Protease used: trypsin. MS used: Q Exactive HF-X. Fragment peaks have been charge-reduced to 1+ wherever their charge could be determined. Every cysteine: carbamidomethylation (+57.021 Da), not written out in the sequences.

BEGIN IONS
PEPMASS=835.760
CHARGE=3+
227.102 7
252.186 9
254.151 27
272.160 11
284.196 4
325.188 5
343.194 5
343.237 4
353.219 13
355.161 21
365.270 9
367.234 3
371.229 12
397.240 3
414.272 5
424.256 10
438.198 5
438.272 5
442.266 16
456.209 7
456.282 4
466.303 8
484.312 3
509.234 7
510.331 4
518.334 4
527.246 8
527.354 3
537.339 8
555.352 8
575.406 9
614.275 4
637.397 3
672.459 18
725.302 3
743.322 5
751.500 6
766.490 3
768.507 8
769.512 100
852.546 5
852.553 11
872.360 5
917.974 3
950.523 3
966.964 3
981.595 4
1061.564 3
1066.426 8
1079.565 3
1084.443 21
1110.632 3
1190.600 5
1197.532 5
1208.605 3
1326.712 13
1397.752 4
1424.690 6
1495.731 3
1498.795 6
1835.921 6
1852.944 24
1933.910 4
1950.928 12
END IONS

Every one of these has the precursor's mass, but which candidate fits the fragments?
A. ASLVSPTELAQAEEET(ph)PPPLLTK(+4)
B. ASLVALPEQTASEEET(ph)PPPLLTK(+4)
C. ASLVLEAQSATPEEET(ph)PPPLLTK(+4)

B
Matches among the b and y ions: 11 for A, 15 for B and 11 for C.

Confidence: very high, 99%
Annotation: 227.102 = int(PE) | 252.186 = y2 | 254.151 = b3-H2O | 272.160 = b3 | 284.196 = int(LVA) | 343.237 = a4 | 353.219 = b4-H2O | 355.161 = int(PEQ) | 365.270 = y3 | 371.229 = b4 | 414.272 = a5 | 424.256 = b5-H2O | 442.266 = b5 | 456.209 = int(PEQT) | 518.334 = int(PPPLL) | 527.246 = int(PEQTA) | 527.354 = a6 | 537.339 = b6-H2O | 555.352 = b6 | 575.406 = y5 | 614.275 = int(PEQTAS) | 672.459 = y6 | 751.500 = y7-H2O | 769.512 = y7 | 852.546 = y8-H3PO4 | 950.523 = y8 | 966.964 = y17-H2O++ | 981.595 = y9-H3PO4 | 1061.564 = y9-H2O | 1079.565 = y9 | 1110.632 = y10-H3PO4 | 1190.600 = y10-H2O | 1208.605 = y10 | 1326.712 = y12-H3PO4 | 1397.752 = y13-H3PO4 | 1424.690 = y12 | 1495.731 = y13 | 1498.795 = y14-H3PO4 | 1852.944 = y17-H3PO4 | 1933.910 = y17-NH3 | 1950.928 = y17